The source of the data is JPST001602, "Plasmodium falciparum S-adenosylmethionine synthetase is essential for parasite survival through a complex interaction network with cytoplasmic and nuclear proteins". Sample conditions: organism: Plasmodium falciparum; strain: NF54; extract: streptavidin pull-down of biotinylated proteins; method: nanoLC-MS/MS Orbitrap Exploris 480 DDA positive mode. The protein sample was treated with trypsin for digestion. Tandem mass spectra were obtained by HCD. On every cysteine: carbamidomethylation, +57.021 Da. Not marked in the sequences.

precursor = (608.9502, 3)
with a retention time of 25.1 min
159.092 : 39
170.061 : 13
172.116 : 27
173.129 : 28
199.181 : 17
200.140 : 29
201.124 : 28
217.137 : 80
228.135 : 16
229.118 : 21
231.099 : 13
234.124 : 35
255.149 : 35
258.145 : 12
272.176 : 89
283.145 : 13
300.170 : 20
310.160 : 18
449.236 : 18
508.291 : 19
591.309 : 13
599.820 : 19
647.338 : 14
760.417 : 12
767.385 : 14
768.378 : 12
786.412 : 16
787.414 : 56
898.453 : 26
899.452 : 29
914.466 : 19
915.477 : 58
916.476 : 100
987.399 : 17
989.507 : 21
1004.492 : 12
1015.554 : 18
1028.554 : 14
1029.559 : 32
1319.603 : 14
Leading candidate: MINFGEEDEIENKEK
Probability correct: 90%
Competing matches: none
Modified residues: none; Monoisotopic mass: 1823.8247 Da; Matched intensity: 13%; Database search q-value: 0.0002; Stretches of unproven order: M1-F4, G5-E7, D8-E9, E11-K15
Assignments: {"217.137": "a2", "1319.603": "y11", "647.338": "y5", "258.145": "y2-H2O", "760.417": "y6", "1004.492": "y8"}